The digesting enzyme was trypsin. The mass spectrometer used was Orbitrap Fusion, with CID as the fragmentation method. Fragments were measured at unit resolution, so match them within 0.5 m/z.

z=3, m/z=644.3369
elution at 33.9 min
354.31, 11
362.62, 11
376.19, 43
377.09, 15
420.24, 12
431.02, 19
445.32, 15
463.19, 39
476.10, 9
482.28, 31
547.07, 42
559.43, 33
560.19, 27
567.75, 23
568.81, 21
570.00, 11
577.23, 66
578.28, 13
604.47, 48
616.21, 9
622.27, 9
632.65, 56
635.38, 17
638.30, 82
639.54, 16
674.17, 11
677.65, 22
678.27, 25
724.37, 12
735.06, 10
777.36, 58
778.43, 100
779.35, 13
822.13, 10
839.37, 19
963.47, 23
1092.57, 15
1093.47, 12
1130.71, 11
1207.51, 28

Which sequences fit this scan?
[+229.1629]-SSYPIWEDFNSK[+229.1629]
ID confidence: near certain

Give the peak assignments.
y(4) 2+: 362.62
y(1): 376.19
y(1) iso1: 377.09
y(5) 2+: 420.24
y(2)-H2O: 445.32
y(2): 463.19
b(6) 2+: 482.28
b(7) 2+: 547.07
y(3): 577.23
y(3) iso1: 578.28
b(8) 2+: 604.47
prec-H2O 3+: 638.30
b(9) 2+: 678.27
y(4): 724.37
b(10) 2+: 735.06
b(5): 777.36
b(11) 2+: 778.43
y(5): 839.37
b(6): 963.47
b(7): 1092.57
b(7) iso1: 1093.47
b(8): 1207.51

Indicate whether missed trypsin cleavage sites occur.
It has none.

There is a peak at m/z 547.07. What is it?
Assignment for m/z 547.07: b(7) 2+, i.e. the first 7 residues (SSYPIWE), charge 2+.

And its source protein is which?
Protein MTSS 2 (MTSS2, Q765P7), residues 24 to 35.

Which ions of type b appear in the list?
b5, b6, b7, b8, b9, b10 and b11.